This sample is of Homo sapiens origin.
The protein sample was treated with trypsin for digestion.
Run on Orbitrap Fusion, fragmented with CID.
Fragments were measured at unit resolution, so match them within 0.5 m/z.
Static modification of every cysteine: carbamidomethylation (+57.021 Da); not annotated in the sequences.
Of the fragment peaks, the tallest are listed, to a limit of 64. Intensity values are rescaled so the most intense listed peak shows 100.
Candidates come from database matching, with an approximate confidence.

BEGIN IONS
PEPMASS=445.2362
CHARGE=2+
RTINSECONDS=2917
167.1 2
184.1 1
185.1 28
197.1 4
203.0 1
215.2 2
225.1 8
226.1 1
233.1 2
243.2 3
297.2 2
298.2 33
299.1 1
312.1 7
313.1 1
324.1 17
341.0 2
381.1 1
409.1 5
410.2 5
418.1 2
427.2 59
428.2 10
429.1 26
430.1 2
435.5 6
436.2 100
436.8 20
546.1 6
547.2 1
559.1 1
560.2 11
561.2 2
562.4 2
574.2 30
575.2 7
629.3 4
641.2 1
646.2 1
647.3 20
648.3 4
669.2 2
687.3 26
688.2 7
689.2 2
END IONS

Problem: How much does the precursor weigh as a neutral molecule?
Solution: 888.458 Da, the result of (m/z minus 1.00728) times 2.

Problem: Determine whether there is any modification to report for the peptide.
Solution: Yes. Present: a heavy SILAC label on R7.

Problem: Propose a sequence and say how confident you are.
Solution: ELSDFLR[+10.0083]
Estimated probability: 0.99
Competing matches: none close

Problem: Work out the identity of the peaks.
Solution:
ion	m/z
y1	185.1
y2	298.2
y4	560.2
y5	647.3
y5^2+	324.1
b2	243.2
y5-H2O	629.3
b2-H2O	225.1
b3-H2O	312.1
b5-H2O	574.2
b6-H2O	687.3
a2	215.2
y3-H2O or b4-H2O	427.2
precursor-H2O^2+	436.2
y4 13C	561.2
y5 13C	648.3
b6-H2O 13C	688.2

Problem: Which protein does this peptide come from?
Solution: eIF5-mimic protein 1 (BZW2, Q9Y6E2), residues 241 to 247 (not unique: other genes encoding it, 1).

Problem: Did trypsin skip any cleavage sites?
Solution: Missed sites: 0.

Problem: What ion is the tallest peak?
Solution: That's precursor-H2O^2+ at m/z 436.2, in other words the whole peptide after loss of water.